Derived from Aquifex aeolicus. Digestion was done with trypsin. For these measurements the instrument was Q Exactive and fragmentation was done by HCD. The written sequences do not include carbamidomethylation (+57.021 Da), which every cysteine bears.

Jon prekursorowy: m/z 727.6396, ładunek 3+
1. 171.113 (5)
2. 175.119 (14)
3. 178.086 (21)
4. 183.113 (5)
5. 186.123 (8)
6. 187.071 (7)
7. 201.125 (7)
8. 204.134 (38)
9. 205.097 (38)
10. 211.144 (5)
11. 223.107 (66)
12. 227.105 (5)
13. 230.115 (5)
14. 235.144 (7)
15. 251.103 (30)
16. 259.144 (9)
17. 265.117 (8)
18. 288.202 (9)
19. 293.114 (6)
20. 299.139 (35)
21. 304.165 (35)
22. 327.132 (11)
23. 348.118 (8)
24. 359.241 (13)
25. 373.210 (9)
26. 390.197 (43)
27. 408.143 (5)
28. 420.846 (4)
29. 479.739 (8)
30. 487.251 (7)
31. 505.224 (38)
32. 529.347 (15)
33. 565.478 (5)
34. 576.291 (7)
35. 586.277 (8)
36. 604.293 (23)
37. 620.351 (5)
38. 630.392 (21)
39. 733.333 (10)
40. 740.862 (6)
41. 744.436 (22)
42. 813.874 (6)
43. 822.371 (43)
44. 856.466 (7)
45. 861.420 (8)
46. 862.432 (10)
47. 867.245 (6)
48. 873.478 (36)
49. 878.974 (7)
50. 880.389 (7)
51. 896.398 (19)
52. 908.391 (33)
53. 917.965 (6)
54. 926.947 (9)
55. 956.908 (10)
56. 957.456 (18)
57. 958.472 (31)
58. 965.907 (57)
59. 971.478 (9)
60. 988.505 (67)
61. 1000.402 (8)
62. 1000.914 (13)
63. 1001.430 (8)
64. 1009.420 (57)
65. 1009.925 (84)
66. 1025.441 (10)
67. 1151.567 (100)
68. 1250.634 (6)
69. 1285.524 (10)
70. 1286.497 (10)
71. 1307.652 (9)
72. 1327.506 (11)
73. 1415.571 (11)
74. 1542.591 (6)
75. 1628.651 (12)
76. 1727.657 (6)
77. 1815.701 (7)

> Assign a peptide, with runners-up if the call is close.
YSDGDFRWEEYEVDGEGK
Certainty: high, 99%

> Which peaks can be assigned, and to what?
m/z 186.123: y2-H2O
m/z 204.134: y2
m/z 223.107: a2
m/z 251.103: b2
m/z 348.118: b3-H2O
m/z 390.197: y4
m/z 505.224: y5
m/z 586.277: y6-H2O
m/z 604.293: y6
m/z 733.333: y7
m/z 822.371: y13(2+)
m/z 896.398: y8
m/z 908.391: y15(2+)
m/z 956.908: y16-H2O(2+)
m/z 965.907: y16(2+)
m/z 1000.914: y17-NH3(2+)
m/z 1009.420: y17(2+)
m/z 1009.925: y17(2+) 13C
m/z 1025.441: y9

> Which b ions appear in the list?
b2.

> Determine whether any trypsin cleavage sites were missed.
1 left uncut: after R7.

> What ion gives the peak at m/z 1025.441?
The peak at m/z 1025.441 is y9: the last 9 residues (EYEVDGEGK), charge 1+.

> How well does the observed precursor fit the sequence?
Theoretical m/z = 727.6396, thus error = 0.0 ppm.